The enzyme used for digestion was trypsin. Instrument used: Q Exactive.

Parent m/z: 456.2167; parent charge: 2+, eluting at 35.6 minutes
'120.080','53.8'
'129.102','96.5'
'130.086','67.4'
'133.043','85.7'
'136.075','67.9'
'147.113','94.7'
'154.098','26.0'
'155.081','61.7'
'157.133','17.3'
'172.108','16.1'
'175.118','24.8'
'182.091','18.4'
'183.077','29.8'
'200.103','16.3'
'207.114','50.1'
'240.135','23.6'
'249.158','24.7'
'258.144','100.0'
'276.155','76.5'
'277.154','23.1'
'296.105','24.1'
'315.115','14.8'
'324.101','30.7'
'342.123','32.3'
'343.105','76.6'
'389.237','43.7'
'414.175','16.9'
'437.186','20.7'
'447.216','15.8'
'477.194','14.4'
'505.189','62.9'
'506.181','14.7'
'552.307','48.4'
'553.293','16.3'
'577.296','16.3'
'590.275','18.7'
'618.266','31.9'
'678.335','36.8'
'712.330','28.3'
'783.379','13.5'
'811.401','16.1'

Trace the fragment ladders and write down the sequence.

The precursor's neutral mass is 910.419 Da, given m/z 456.2167 and charge 2+.

y ions, from the C-terminus, starting at water plus a proton (19.018):
y1 147.113: +128.095 = K
y2 276.155: +129.042 = E
y3 389.237: +113.082 = L/I
y4 552.307: +163.070 = Y
y5 712.330: +160.023 = C(+57.02)
y6 783.379: +71.049 = A
What is left from the last y ion to MH+: 128.05 = Q

The matched peptide reads QAC[+57.0215]YIEK and has a calculated mass of 910.422 Da. Telling L from I takes more than these masses.

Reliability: very strong
Labelled peaks: {"y1-H2O": 129.102, "y1-NH3": 130.086, "imm(C(cam))": 133.043, "imm(Y)": 136.075, "y1": 147.113, "a2": 172.108, "b2-H2O": 182.091, "b2-NH3": 183.077, "b2": 200.103, "int(YI-CO)": 249.158, "y2-H2O": 258.144, "y2": 276.155, "int(YI)": 277.154, "int(C[+57.0215]Y-CO)": 296.105, "int(C[+57.0215]Y)": 324.101, "b3-H2O": 342.123, "b3-NH3": 343.105, "y3": 389.237, "int(C[+57.0215]YI)": 437.186, "prec-H2O^2": 447.216, "b4-H2O": 505.189, "y4": 552.307, "b5-H2O": 618.266, "y5": 712.330, "y6": 783.379}